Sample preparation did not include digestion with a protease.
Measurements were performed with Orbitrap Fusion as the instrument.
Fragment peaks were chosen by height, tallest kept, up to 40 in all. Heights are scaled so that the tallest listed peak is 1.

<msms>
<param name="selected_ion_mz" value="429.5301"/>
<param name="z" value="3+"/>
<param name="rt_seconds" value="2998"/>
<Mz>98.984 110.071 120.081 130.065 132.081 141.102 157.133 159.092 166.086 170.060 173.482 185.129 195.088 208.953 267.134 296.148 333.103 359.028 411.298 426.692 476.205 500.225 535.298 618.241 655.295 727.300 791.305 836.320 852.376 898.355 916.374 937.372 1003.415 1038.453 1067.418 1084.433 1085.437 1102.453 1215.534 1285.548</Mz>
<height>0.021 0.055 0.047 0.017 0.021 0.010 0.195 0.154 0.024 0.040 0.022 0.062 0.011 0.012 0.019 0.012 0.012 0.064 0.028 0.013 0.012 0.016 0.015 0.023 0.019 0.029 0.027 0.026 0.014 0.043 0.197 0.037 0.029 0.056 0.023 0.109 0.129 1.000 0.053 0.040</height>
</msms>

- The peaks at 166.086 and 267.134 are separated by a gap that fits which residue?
  The separation is 101.048, consistent with threonine (T) at residue mass 101.048.

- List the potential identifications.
  #1 ALWGGM(ox)HGGHTF (confidence 0.99)

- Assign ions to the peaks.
  - y1, 166.086
- y2, 267.134
- y6, 655.295
- y9, 916.374
- y10, 1102.453
- y11, 1215.534
- b2, 185.129
- y5-18, 500.225
- y9-64, 852.376
- y9-18, 898.355
- y10-64, 1038.453
- y10-18, 1084.433
- a2, 157.133
- internal HG, 195.088
- imm. H, 110.071
- imm. F, 120.081
- imm. W, 159.092
- y10-18 iso1, 1085.437

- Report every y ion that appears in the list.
  y1, y2, y6, y9, y10 and y11.

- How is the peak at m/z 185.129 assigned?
  The ion b2 gives the peak at m/z 185.129; it corresponds to the first 2 residues (AL), charge 1+.

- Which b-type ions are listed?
  b2.

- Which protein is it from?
  E3 ubiquitin-protein ligase TRIM37 (TRIM37, O94972), residues 118 to 129.